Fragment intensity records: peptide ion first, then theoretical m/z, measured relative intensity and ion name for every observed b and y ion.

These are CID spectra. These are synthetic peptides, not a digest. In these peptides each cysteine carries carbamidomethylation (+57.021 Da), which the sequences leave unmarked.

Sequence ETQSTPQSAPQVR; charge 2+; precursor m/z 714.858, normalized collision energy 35
1254.596/2 b12; 1070.559/7 y10; 983.527/6 y9; 930.416/21 b9; 882.479/100 y8
859.379/3 b8; 785.426/1 y7; 772.347/2 b7; 657.368/9 y6; 599.812/4 y11(2+)
570.336/9 y5; 547.236/11 b5; 499.299/62 y4; 446.188/1 b4; 441.743/3 y8(2+)
359.156/2 b3

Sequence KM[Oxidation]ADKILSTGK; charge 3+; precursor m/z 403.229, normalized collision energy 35
703.381/1 b6; 618.382/13 y6; 590.297/31 b5; 540.292/40 y10(2+); 531.287/12 b10(2+)
505.298/84 y5; 466.774/10 y9(2+); 462.202/13 b4; 408.736/1 b7(2+); 392.214/100 y4
373.742/21 y7(2+); 352.194/31 b6(2+); 309.695/29 y6(2+); 305.182/6 y3; 295.652/3 b5(2+)
253.153/3 y5(2+); 204.134/3 y2

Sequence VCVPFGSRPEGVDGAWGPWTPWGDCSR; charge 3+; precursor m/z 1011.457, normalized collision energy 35
1771.822/8 b17; 1747.728/3 y15; 1714.801/14 b16; 1632.701/3 y14; 1528.721/11 b15
1504.643/8 y12; 1467.148/1 y26(2+); 1457.684/1 b14; 1429.626/6 b26(2+); 1400.663/7 b13
1387.132/5 y25(2+); 1386.110/5 b25(2+); 1337.598/8 y24(2+); 1318.563/41 y11; 1306.095/3 b24(2+)
1289.072/6 y23(2+); 1285.636/10 b12; 1261.542/26 y10; 1248.581/9 b23(2+); 1220.071/16 b22(2+)
1215.538/5 y22(2+); 1186.567/4 b11; 1164.489/6 y9; 1143.511/6 y20(2+); 1129.546/13 b10
1127.031/9 b21(2+); 1078.505/75 b20(2+); 1065.460/28 y19(2+); 1016.934/2 y18(2+); 1000.503/14 b9
978.410/27 y8; 952.413/12 y17(2+); 934.941/11 b18(2+); 923.902/8 y16(2+); 903.451/27 b8
886.415/51 b17(2+); 877.362/100 y7; 874.368/9 y15(2+); 857.904/26 b16(2+); 816.854/8 y14(2+)
788.344/4 y13(2+); 780.309/9 y6; 764.864/10 b15(2+); 752.825/21 y12(2+); 747.349/5 b7
729.346/4 b14(2+); 660.317/26 b6; 643.322/9 b12(2+); 631.275/18 y10(2+); 603.296/2 b5
594.230/11 y5; 593.787/3 b11(2+); 582.748/2 y9(2+); 565.277/1 b10(2+); 537.209/6 y4
500.755/3 b9(2+); 489.709/3 y8(2+); 452.229/1 b8(2+); 439.185/5 y7(2+); 422.182/5 y3
359.175/1 b3; 297.619/1 y5(2+)

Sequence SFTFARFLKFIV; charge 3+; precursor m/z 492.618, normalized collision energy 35
970.515/1 b8; 766.486/2 y6; 694.908/2 y11(2+); 679.885/23 b11(2+); 623.343/1 b10(2+)
621.374/100 y10(2+); 570.850/17 y9(2+); 554.261/4 b5; 506.334/2 y4; 497.316/6 y8(2+)
461.797/2 y7(2+); 355.685/2 b6(2+); 336.155/4 b3; 235.108/20 b2; 231.170/1 y2

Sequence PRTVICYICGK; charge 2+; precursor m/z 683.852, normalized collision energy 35
1220.591/20 b10; 1163.570/9 b9; 1113.543/16 y9; 1012.495/4 y8; 1003.539/100 b8
913.427/12 y7; 890.455/38 b7; 800.343/32 y6; 727.392/12 b6; 640.312/23 y5
635.326/5 y10(2+); 610.799/10 b10(2+); 582.289/3 b9(2+); 567.361/32 b5; 557.275/2 y9(2+)
502.273/4 b8(2+); 477.249/16 y4; 454.277/8 b4; 445.731/10 b7(2+); 400.675/1 y6(2+)
364.165/51 y3; 355.209/2 b3; 254.161/7 b2; 204.134/5 y2

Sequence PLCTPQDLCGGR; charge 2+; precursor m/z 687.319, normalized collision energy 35
925.445/1 b8; 902.415/100 y8; 812.361/8 b7; 805.362/2 y7; 677.304/8 y6
562.277/14 y5; 472.222/19 b4; 451.711/9 y8(2+); 449.193/5 y4; 371.175/4 b3
289.162/1 y3

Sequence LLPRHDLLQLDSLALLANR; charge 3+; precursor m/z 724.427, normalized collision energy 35
1314.753/1 b11; 1213.690/4 y11; 1199.726/1 b10; 1086.642/12 b9; 1085.631/15 y10
1029.595/10 y18(2+); 999.081/7 b18(2+); 972.547/64 y9; 958.583/13 b8; 942.059/45 b17(2+)
924.526/7 y16(2+); 906.541/98 b16(2+); 857.520/31 y8; 849.999/54 b15(2+); 846.476/9 y15(2+)
845.499/10 b7; 793.457/100 b14(2+); 777.946/4 y14(2+); 770.488/21 y7; 757.938/52 b13(2+)
732.415/21 b6; 701.396/61 b12(2+); 663.891/6 y12(2+); 657.404/91 y6; 617.388/9 b5
607.349/7 y11(2+); 600.367/48 b10(2+); 586.367/52 y5; 543.825/40 b9(2+); 486.777/1 y9(2+)
480.329/12 b4; 473.283/36 y4; 429.264/3 y8(2+); 423.253/12 b7(2+); 385.748/3 y7(2+)
360.199/22 y3; 329.206/1 y6(2+); 324.228/1 b3; 289.162/10 y2; 227.175/4 b2

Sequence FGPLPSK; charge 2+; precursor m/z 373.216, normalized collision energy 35
599.319/8 b6; 598.356/22 y6; 541.334/76 y5; 444.282/6 y4; 415.234/6 b4
331.198/28 y3; 302.150/3 b3; 299.682/2 y6(2+); 271.171/100 y5(2+); 205.097/35 b2

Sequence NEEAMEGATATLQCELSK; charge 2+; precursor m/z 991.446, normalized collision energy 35
1835.779/4 b17; 1748.747/10 b16; 1738.799/2 y16; 1635.662/6 b15; 1609.756/12 y15
1538.719/18 y14; 1506.620/5 b14; 1407.678/42 y13; 1346.589/13 b13; 1278.636/87 y12
1221.614/27 y11; 1218.531/11 b12; 1150.577/92 y10; 1105.447/16 b11; 1049.530/69 y9
1004.399/8 b10; 978.492/100 y8; 934.424/11 y17(2+); 933.362/28 b9; 877.445/45 y7
869.903/11 y16(2+); 832.314/25 b8; 805.382/3 y15(2+); 769.863/2 y14(2+); 764.361/53 y6
761.277/10 b7; 704.256/21 b6; 639.822/2 y12(2+); 636.302/38 y5; 611.311/1 y11(2+)
575.792/3 y10(2+); 575.213/12 b5; 476.271/6 y4; 444.173/13 b4; 373.135/9 b3
347.229/3 y3

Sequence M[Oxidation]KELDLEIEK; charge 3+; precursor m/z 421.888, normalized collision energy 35
875.418/4 b7; 746.375/20 b6; 633.291/54 b5; 631.366/37 y5; 559.276/23 b9(2+)
558.811/8 y9(2+); 518.282/99 y4; 494.763/10 y8(2+); 438.213/30 b7(2+); 430.242/4 y7(2+)
405.180/14 b3; 389.239/100 y3; 373.700/61 y6(2+); 317.149/54 b5(2+); 316.187/38 y5(2+)
276.138/18 b2; 259.636/7 b4(2+); 195.123/3 y3(2+); 147.113/11 y1

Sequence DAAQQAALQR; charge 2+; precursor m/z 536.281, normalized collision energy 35
897.442/26 b9; 885.490/9 y8; 814.453/30 y7; 769.384/40 b8; 686.394/100 y6
656.300/53 b7; 585.263/48 b6; 558.336/88 y5; 514.226/38 b5; 487.299/92 y4
478.767/8 y9(2+); 443.249/62 y8(2+); 416.262/90 y3; 407.730/38 y7(2+); 386.167/28 b4
303.178/54 y2; 258.108/29 b3; 187.071/14 b2; 175.119/16 y1

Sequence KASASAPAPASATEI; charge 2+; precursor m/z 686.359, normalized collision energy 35
1240.617/2 b14; 1172.579/2 y13; 1111.574/25 b13; 1085.547/1 y12; 1014.510/6 y11
1010.527/24 b12; 939.489/12 b11; 927.478/10 y10; 856.441/39 y9; 852.457/16 b10
781.420/3 b9; 759.388/6 y8; 620.812/100 b14(2+); 613.330/15 b7; 591.298/5 y6
556.291/23 b13(2+); 520.261/9 y5; 516.278/41 b6; 505.767/5 b12(2+); 470.248/12 b11(2+)
445.241/19 b5; 433.229/3 y4; 426.732/8 b10(2+); 391.214/1 b9(2+); 362.192/5 y3
358.208/5 b4; 342.687/6 b8(2+); 287.171/2 b3; 261.145/5 y2

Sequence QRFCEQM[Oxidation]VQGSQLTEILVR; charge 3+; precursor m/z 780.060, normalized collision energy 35
1367.583/3 b11; 1342.769/4 y12; 1280.551/3 b10; 1243.700/29 y11; 1223.530/11 b9
1115.642/69 y10; 1105.556/3 y18(2+); 1095.471/24 b8; 1082.530/58 b18(2+); 1058.620/24 y9
1032.996/55 b17(2+); 1027.506/8 y17(2+); 996.403/13 b7; 976.454/42 b16(2+); 971.588/24 y8
953.972/13 y16(2+); 919.912/34 b15(2+); 873.956/5 y15(2+); 855.390/29 b14(2+); 849.367/19 b6
843.530/65 y7; 809.435/8 y14(2+); 804.867/58 b13(2+); 748.324/75 b12(2+); 745.406/21 y13(2+)
730.446/100 y6; 721.309/14 b5; 684.295/24 b11(2+); 671.888/12 y12(2+); 640.779/16 b10(2+)
629.398/32 y5; 622.354/16 y11(2+); 612.268/53 b9(2+); 592.266/9 b4; 558.325/4 y10(2+)
548.239/35 b8(2+); 529.814/2 y9(2+); 500.355/27 y4; 498.705/22 b7(2+); 486.298/7 y8(2+)
432.235/2 b3; 425.187/4 b6(2+); 422.269/4 y7(2+); 387.271/26 y3; 361.158/2 b5(2+)
315.203/1 y5(2+); 285.167/4 b2; 274.187/13 y2

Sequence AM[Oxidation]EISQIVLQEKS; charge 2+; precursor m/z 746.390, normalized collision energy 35
1273.700/28 y11; 1258.635/44 b11; 1144.657/21 y10; 1129.592/45 b10; 1031.573/87 y9
1001.534/67 b9; 944.541/18 y8; 888.450/84 b8; 816.483/21 y7; 789.381/48 b7
710.871/4 y12(2+); 703.398/56 y6; 693.869/14 b12(2+); 676.297/15 b6; 637.354/4 y11(2+)
604.330/100 y5; 548.238/6 b5; 491.246/44 y4; 472.774/1 y8(2+); 461.206/24 b4
363.187/22 y3; 348.122/16 b3; 234.145/6 y2; 219.080/5 b2